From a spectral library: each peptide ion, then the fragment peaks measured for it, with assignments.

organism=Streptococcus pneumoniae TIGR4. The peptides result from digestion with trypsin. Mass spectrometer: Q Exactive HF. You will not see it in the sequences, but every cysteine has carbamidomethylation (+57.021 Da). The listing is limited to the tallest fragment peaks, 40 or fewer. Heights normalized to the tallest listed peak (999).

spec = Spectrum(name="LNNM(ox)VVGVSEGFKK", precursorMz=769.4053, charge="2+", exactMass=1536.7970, ms2={120.081: (97, "F immonium"), 129.103: (533, "y(1)-H2O"), 130.086: (110, "y(1)-NH3"), 147.113: (178, "y(1)"), 169.569: 61, 181.061: 103, 183.112: 146, 198.086: 66, 219.117: 76, 228.134: (426, "b(2)"), 229.090: (99, "int(NN)"), 262.086: (326, "int(NM(ox))"), 275.207: (250, "y(2)"), 276.171: (88, "int(FK)"), 297.157: 106, 325.150: (157, "b(3)-NH3"), 342.174: (308, "b(3)"), 361.151: (230, "int(NM(ox)V)"), 376.129: (204, "int(NNM(ox))"), 387.095: 97, 462.241: 76, 472.198: 124, 475.198: (82, "int(NNM(ox)V)"), 479.289: (292, "y(4)"), 489.210: (187, "b(4)"), 490.225: 87, 524.282: (89, "b(5)-CH4SO"), 543.260: 120, 588.298: 72, 624.353: 71, 695.370: (428, "y(6)"), 794.420: 90, 804.435: 72, 833.464: 96, 851.462: (999, "y(8)"), 950.531: (885, "y(9)"), 1049.592: (338, "y(10)"), 1132.641: 111})
Chance of being right: 0.99